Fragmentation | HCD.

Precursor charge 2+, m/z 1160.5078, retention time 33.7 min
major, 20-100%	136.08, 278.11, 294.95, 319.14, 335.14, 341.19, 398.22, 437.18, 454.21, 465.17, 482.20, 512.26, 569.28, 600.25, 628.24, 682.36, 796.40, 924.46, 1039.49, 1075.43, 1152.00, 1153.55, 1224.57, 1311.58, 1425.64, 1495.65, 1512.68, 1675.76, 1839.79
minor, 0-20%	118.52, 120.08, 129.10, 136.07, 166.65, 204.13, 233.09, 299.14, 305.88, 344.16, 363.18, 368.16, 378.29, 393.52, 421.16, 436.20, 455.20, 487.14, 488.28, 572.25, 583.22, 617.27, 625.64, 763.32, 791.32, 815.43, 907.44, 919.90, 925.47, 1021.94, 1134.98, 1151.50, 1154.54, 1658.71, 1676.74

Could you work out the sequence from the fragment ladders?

Precursor record: m/z 1160.5078 | charge 2+ | neutral mass 2319.001 Da.

y ladder, starting at 19.018 for water plus a proton, read from the C-terminus:
y2 204.13: +185.11 = maybe G + K; order not shown
y3 341.19: +137.06 = H
y4 398.22: +57.03 = G
y5 512.26: +114.04 = N
y6 569.28: +57.02 = G
y7 682.36: +113.08 = L/I
y8 796.40: +114.04 = N
y9 924.46: +128.06 = Q
y10 1039.49: +115.03 = D
y11 1153.55: +114.06 = N
y12 1224.57: +71.02 = A
y13 1311.58: +87.01 = S
y14 1425.64: +114.06 = N
y15 1512.68: +87.04 = S
y16 1675.76: +163.08 = Y
Step from the last y ion to MH+: 644.25 = residues left unassigned

b ladder from the N-terminus, baseline proton = 1.007:
b2 278.11: +277.10 = maybe N + Y; order not shown
b3 335.14: +57.03 = G
b4 482.20: +147.06 = F

Between the cleavages of b 482.20 and y 1675.76, by the precursor mass: 163.06 = Y

What the steps support is <gap 277.10>GFYYSNSANDQNLGNGH<gap 185.11>; they leave the rest open. Each L may be isoleucine.

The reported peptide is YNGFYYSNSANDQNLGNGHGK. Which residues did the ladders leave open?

- YN: calculated 277.106, observed 277.10
- GK: calculated 185.116, observed 185.11
Peptide mass: 2318.994 Da (calculated).

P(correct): 99%
Peak assignments:
ion	m/z
y6	569.28
y15	1512.68
b3	335.14
p-17(2+)	1152.00
y7	682.36
y13	1311.58
imm Y	136.08
y11	1153.55
b4	482.20
y12	1224.57
y8	796.40
y16	1675.76
y9	924.46
y3	341.19
y15-17	1495.65
int NGF	319.14
b2	278.11
a4	454.21
b5-17	628.24
y4	398.22
y14	1425.64
y5	512.26
y10	1039.49
b4-17	465.17
p-18(2+)	1151.50
y17(2+)	919.90
y16-17	1658.71
y19(2+)	1021.94
imm F	120.08
y9-17	907.44
y2	204.13
b6-17	791.32
int GFY	368.16
y1-18	129.10